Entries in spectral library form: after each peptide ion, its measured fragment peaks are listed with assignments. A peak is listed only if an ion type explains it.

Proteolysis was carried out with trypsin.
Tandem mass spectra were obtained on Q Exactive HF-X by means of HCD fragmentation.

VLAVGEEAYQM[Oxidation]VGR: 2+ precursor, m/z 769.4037
(136.0780 8)(imm(Y)) (143.1200 20)(AV-CO internal) (157.1111 6)(y1-H2O+) (171.1155 9)(AV internal)
(175.1217 29)(y1+) (185.1308 5)(LA internal) (185.1677 50)(a2+) (187.0740 7)(GE internal)
(213.1630 80)(b2+) (228.1378 12)(AVG internal) (232.1440 19)(y2+) (284.2010 100)(b3+)
(316.1203 5)(GEE internal) (331.2138 8)(y3+) (341.2242 7)(LAVG internal) (355.2765 16)(a4+)
(383.2710 7)(b4+) (478.2503 9)(y4+) (606.3103 17)(y5+) (705.3781 9)(y6-CH4SO+)
(751.4045 6)(b8-H2O+) (760.3939 17)(precursor-H2O++) (760.8922 80)(precursor-NH3++) (776.4158 10)(y7-CH4SO+)
(840.4157 28)(y7+) (969.4619 25)(y8+) (1091.5283 35)(y10-CH4SO+) (1098.5054 12)(y9+)
(1155.5251 80)(y10+) (1254.5950 19)(y11+) (1261.6381 10)(y12-CH4SO+) (1325.6356 20)(y12+)
Reliability: good, 90%

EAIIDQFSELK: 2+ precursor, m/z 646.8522
(102.0571 13)(a1+) (120.0827 100)(imm(F)) (129.1043 34)(y1-H2O+) (130.0883 14)(y1-NH3+)
(147.1150 37)(y1+) (173.0947 29)(a2+) (183.0794 12)(b2-H2O+) (201.0901 48)(b2+)
(260.1996 10)(y2+) (296.1649 11)(b3-H2O+) (314.1760 22)(b3+) (357.1799 11)(IDQ internal)
(476.2779 12)(y4+) (623.3464 16)(y5+) (751.4120 13)(y6+) (866.4348 74)(y7+)
(979.5226 45)(y8+) (1092.6145 11)(y9+)
Reliability: firm, 99%